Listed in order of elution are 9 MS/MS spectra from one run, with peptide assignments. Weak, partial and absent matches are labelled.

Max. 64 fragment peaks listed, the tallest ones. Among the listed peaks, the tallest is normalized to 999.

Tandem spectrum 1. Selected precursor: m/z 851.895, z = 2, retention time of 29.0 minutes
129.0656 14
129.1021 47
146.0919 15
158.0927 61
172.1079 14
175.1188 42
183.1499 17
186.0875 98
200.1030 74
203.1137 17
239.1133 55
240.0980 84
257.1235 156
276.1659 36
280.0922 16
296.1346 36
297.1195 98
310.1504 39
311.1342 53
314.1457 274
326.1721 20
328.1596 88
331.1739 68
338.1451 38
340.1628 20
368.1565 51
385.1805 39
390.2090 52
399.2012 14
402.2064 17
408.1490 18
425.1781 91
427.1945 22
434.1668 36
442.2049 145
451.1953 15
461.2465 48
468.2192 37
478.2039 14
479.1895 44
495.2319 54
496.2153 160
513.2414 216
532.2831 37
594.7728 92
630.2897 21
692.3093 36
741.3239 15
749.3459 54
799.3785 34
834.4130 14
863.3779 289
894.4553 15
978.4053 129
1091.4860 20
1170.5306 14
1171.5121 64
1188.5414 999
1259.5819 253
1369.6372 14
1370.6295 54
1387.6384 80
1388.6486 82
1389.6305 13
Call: NAQQAPLDGNC[Carbamidomethyl]AANTR with an M+2 precursor
Match confidence: 99%
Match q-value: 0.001
Measured neutral mass: 1701.775 Da (M+2 peak)
Stretches of unproven order: N1-A2, G9-N10
Fragment ions: 158.09 -> a2; 172.11 -> AQ-CO internal; 175.12 -> y1; 186.09 -> b2; 200.10 -> AQ internal; 257.12 -> QQ internal; 276.17 -> y2; 296.13 -> b3-H2O; 297.12 -> b3-NH3; 314.15 -> b3; 326.17 -> PLD internal; 328.16 -> AQQ internal; 390.21 -> y3; 399.20 -> AQQA internal; 425.18 -> b4-NH3; 442.20 -> b4; 461.25 -> y4; 495.23 -> b5-H2O; 496.22 -> b5-NH3; 513.24 -> b5; 532.28 -> y5; 594.77 -> y11++; 630.29 -> y12++; 692.31 -> y6; 749.35 -> y14-H2O++; 863.38 -> y8; 978.41 -> y9; 1091.49 -> y10; 1170.53 -> y11-H2O; 1171.51 -> y11-NH3; 1188.54 -> y11; 1259.58 -> y12; 1369.64 -> y13-H2O; 1370.63 -> y13-H2O 13C; 1387.64 -> y13; 1388.65 -> y13 13C

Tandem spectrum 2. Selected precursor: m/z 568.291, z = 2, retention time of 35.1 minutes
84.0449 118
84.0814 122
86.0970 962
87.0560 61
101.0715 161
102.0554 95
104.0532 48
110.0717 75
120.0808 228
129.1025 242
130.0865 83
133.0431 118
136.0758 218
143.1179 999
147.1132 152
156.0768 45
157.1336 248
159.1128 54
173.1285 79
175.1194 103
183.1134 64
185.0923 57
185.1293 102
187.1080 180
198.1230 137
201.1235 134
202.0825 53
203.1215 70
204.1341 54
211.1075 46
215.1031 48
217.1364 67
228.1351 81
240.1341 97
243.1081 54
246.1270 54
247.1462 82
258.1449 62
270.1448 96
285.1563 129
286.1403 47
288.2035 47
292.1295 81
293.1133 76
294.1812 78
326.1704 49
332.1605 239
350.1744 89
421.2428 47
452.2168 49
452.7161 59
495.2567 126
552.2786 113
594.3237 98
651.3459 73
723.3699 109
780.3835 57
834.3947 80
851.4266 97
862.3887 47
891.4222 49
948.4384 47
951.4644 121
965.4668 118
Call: no confident match
Measured neutral mass: 1134.567 Da

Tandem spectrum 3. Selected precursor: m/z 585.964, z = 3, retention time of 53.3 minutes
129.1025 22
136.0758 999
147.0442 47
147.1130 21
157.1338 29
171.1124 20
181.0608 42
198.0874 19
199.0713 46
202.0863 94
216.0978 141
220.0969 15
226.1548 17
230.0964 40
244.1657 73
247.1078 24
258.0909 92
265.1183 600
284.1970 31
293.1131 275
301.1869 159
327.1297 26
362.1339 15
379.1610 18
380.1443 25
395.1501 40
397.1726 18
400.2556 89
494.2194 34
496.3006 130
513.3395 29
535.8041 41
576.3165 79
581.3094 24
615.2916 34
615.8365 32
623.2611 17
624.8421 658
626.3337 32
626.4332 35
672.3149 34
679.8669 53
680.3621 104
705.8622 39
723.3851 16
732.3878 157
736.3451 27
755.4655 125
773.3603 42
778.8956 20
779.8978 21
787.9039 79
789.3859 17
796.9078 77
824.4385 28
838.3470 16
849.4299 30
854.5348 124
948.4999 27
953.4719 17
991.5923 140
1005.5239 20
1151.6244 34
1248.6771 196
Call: YESQPC[Carbamidomethyl]HVELIVGPK
Match confidence: 98%
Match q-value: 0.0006
Measured neutral mass: 1754.870 Da
Stretches of unproven order: E9-L10
Fragment ions: 129.10 -> y1-H2O; 136.08 -> Imm-Y; 147.11 -> y1; 198.09 -> SQ-H2O internal; 216.10 -> SQ internal; 226.15 -> y2-H2O; 230.10 -> PC[Carbamidomethyl]-CO internal; 244.17 -> y2; 258.09 -> PC[Carbamidomethyl] internal; 265.12 -> a2; 293.11 -> b2; 301.19 -> y3; 362.13 -> b3-H2O; 380.14 -> b3; 395.15 -> PC[Carbamidomethyl]H internal; 400.26 -> y4; 494.22 -> PC[Carbamidomethyl]HV internal; 496.30 -> y9++; 513.34 -> y5; 576.32 -> y10++; 615.84 -> y11-H2O++; 623.26 -> PC[Carbamidomethyl]HVE internal; 624.84 -> y11++; 679.87 -> y12-H2O++; 680.36 -> y12-NH3++; 723.39 -> y13-H2O++; 732.39 -> y13++; 736.35 -> PC[Carbamidomethyl]HVEL internal; 755.47 -> y7; 787.90 -> y14-H2O++; 796.91 -> y14++; 854.53 -> y8; 991.59 -> y9; 1151.62 -> y10; 1248.68 -> y11

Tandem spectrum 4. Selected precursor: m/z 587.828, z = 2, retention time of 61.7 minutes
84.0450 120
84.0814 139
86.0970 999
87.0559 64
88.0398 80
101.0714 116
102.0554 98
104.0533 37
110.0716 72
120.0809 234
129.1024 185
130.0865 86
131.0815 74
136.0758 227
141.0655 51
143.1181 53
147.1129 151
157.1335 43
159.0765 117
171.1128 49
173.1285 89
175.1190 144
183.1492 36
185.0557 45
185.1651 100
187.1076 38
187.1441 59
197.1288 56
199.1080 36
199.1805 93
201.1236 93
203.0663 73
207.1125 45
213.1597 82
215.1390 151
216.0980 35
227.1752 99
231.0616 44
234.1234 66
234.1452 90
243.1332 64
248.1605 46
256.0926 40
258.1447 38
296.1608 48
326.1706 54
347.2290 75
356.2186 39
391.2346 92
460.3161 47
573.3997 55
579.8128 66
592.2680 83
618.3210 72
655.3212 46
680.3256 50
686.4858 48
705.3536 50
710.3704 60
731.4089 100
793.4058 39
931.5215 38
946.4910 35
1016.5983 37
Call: ELTVLSDQIR with an M+1 precursor
Match confidence: 50%
Measured neutral mass: 1173.641 Da (M+1 peak)
Fragment ions: 84.05 -> Imm-E-H2O; 86.10 -> Imm-L/I; 88.04 -> Imm-D; 101.07 -> Imm-Q; 102.06 -> a1; 175.12 -> y1; 215.14 -> a2; 243.13 -> b2; 326.17 -> b3-H2O; 618.32 -> y5; 731.41 -> y6; 931.52 -> y8

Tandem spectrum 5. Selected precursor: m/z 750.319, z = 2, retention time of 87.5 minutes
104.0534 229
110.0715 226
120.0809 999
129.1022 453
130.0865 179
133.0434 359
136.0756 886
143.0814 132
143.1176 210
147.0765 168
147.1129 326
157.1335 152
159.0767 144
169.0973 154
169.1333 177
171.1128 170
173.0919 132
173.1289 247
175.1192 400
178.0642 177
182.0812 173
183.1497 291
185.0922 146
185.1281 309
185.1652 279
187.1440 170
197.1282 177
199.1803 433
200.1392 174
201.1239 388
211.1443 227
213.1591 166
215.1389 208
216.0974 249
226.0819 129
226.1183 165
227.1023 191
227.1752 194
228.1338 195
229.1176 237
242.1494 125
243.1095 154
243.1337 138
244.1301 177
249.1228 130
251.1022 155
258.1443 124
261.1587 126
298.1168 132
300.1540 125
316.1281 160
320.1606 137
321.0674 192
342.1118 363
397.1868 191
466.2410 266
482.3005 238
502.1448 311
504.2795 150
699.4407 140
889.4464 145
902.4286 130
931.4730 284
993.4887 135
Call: EWVEINQVC[Carbamidomethyl]C[Carbamidomethyl]Y
Match confidence: 45%
Measured neutral mass: 1498.623 Da
Fragment ions: 133.04 -> Imm-C(cam); 136.08 -> Imm-Y; 182.08 -> y1; 298.12 -> b2-H2O; 316.13 -> b2; 342.11 -> y2; 397.19 -> b3-H2O; 502.14 -> y3

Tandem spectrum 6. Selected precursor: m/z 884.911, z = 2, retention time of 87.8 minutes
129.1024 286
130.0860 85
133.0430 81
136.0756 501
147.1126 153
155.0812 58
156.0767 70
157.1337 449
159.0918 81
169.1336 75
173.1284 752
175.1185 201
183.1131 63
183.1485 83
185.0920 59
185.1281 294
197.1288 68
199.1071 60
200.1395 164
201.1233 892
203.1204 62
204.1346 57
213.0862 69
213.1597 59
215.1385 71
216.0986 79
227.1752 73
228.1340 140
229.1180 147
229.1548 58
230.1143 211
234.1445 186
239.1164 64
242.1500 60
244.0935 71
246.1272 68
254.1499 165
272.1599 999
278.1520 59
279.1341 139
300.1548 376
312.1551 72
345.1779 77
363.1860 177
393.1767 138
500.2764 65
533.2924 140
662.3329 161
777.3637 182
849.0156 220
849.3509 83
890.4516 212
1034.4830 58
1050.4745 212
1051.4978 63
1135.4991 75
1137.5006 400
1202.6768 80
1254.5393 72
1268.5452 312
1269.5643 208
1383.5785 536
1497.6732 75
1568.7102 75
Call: SIAIDMSC[Carbamidomethyl]LDEAVESK with an M+1 precursor
Match confidence: 99%
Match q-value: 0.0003
Measured neutral mass: 1767.807 Da (M+1 peak)
Stretches of unproven order: S1-I2, A12-V13
Fragment ions: 129.10 -> y1-H2O; 130.09 -> y1-NH3; 133.04 -> Imm-C(cam); 147.11 -> y1; 157.13 -> IA-CO internal; 173.13 -> a2; 183.11 -> b2-H2O; 185.13 -> IA internal; 201.12 -> b2; 229.12 -> ID internal; 234.14 -> y2; 254.15 -> b3-H2O; 272.16 -> b3; 300.15 -> AID internal; 345.18 -> y3-H2O; 363.19 -> y3; 500.28 -> b5; 533.29 -> y5; 662.33 -> y6; 777.36 -> y7; 890.45 -> y8; 1050.47 -> y9; 1137.50 -> y10; 1268.55 -> y11; 1383.58 -> y12

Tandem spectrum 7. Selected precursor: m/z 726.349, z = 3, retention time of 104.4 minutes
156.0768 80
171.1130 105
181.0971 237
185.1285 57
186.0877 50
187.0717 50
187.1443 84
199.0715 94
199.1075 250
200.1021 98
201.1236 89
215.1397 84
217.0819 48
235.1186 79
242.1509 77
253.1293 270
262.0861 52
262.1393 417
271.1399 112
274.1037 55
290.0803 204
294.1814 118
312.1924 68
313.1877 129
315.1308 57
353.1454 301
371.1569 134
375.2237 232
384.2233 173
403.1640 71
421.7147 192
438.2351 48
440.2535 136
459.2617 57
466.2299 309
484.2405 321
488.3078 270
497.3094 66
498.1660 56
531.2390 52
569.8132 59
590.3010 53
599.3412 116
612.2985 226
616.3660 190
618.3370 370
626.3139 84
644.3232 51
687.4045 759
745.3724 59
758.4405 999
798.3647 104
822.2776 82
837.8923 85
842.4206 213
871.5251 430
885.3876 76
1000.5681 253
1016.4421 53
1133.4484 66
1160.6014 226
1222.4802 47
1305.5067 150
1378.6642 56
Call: GDPTIQGESMC[Carbamidomethyl]ELAAQLIDK with an M+1 precursor
Match confidence: 99%
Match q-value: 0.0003
Measured neutral mass: 2176.025 Da (M+1 peak)
Stretches of unproven order: G1-T4, G7-E8, D19-K20
Fragment ions: 171.11 -> PT-CO internal; 181.10 -> PT-H2O internal; 185.13 -> LA internal; 186.09 -> QG internal; 187.07 -> GE internal; 187.14 -> TI-CO internal; 199.07 -> ES-H2O internal; 199.11 -> PT internal; 200.10 -> AQ internal; 215.14 -> TI internal; 217.08 -> ES internal; 242.15 -> IQ internal; 262.09 -> C[Carbamidomethyl]E-CO internal; 262.14 -> y2; 271.14 -> AAQ internal; 274.10 -> GES internal; 290.08 -> C[Carbamidomethyl]E internal; 294.18 -> PTI-H2O internal; 312.19 -> PTI internal; 313.19 -> AQL internal; 315.13 -> QGE internal; 353.15 -> b4-H2O; 371.16 -> b4; 375.22 -> y3; 384.22 -> LAAQ internal; 403.16 -> C[Carbamidomethyl]EL internal; 440.25 -> PTIQ internal; 466.23 -> b5-H2O; 484.24 -> b5; 488.31 -> y4; 599.34 -> y5-NH3; 612.30 -> b6; 616.37 -> y5; 626.31 -> PTIQGE internal; 687.40 -> y6; 758.44 -> y7; 798.36 -> b8; 837.89 -> y15-H2O++; 871.53 -> y8; 885.39 -> b9; 1000.57 -> y9; 1016.44 -> b10; 1160.60 -> y10; 1305.51 -> b12; 1378.66 -> y12

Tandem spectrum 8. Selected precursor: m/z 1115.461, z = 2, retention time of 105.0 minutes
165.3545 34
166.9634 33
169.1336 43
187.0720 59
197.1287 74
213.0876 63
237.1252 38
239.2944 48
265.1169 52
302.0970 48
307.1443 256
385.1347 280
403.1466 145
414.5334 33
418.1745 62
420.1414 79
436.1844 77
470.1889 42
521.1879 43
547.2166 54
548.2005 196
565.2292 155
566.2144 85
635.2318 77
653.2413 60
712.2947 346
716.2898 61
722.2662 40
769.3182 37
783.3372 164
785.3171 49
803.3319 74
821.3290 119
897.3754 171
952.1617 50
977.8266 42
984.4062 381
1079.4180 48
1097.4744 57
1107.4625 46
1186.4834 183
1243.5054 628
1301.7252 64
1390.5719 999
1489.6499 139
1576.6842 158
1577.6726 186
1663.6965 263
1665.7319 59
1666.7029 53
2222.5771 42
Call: DGETYSSVFGAMSNAFEEC[Carbamidomethyl]K with an M+1 precursor
Match confidence: 99%
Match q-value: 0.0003
Measured neutral mass: 2228.907 Da (M+1 peak)
Stretches of unproven order: D1-E3, A11-M12, C19-K20
Fragment ions: 187.07 -> GE internal; 237.13 -> TY-CO internal; 265.12 -> TY internal; 302.10 -> b3; 307.14 -> y2; 385.13 -> b4-H2O; 403.15 -> b4; 418.17 -> y3-H2O; 436.18 -> y3; 547.22 -> y4-H2O; 548.20 -> b5-H2O; 565.23 -> y4; 566.21 -> b5; 635.23 -> b6-H2O; 653.24 -> b6; 712.29 -> y5; 722.27 -> b7-H2O; 783.34 -> y6; 821.33 -> b8-H2O; 897.38 -> y7; 984.41 -> y8; 1186.48 -> y10; 1243.51 -> y11; 1390.57 -> y12; 1489.65 -> y13; 1576.68 -> y14; 1663.70 -> y15

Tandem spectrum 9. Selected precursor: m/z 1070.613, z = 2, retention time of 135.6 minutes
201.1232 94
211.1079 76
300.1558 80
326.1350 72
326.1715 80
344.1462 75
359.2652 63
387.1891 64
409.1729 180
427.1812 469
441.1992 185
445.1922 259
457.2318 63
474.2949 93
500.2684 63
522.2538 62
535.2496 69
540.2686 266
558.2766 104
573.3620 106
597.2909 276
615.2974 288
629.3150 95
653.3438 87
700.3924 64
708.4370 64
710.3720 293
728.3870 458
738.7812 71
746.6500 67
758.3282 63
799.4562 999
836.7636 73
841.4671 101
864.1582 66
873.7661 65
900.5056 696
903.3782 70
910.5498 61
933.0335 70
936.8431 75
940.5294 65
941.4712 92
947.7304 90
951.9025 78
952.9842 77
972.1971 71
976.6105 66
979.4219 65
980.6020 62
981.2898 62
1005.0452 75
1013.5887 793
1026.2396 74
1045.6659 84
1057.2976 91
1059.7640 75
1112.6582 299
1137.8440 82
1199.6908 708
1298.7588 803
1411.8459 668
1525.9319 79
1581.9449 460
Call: EVDTIGIIVSVLTPEVDLVK with an M+1 precursor
Match confidence: 99%
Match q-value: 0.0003
Measured neutral mass: 2139.211 Da (M+1 peak)
Stretches of unproven order: E1-D3, P14-E15, L18-K20
Fragment ions: 201.12 -> a2; 211.11 -> b2-H2O; 326.14 -> b3-H2O; 326.17 -> PEV internal; 344.15 -> b3; 359.27 -> y3; 387.19 -> DTIG internal; 427.18 -> b4-H2O; 441.20 -> PEVD internal; 445.19 -> b4; 457.23 -> EVDL internal; 474.29 -> y4; 540.27 -> b5-H2O; 558.28 -> b5; 573.36 -> y5; 597.29 -> b6-H2O; 615.30 -> b6; 700.39 -> a7; 710.37 -> b7-H2O; 728.39 -> b7; 799.46 -> y7; 841.47 -> b8; 900.51 -> y8; 940.53 -> b9; 1013.59 -> y9; 1112.66 -> y10; 1199.69 -> y11; 1298.76 -> y12; 1411.85 -> y13; 1581.94 -> y15

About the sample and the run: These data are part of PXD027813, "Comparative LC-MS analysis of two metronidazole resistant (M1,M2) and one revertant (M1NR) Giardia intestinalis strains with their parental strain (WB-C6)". The specimen is from Giardia lamblia ATCC 50803. Conditions of this sample: material: trophozoite cells; medium: TYI-S-33; strain: WB-C6; genotype: parental, metronidazole sensitive. The proteins underwent trypsin digestion. Note that the data were acquired on Q Exactive Plus with HCD fragmentation.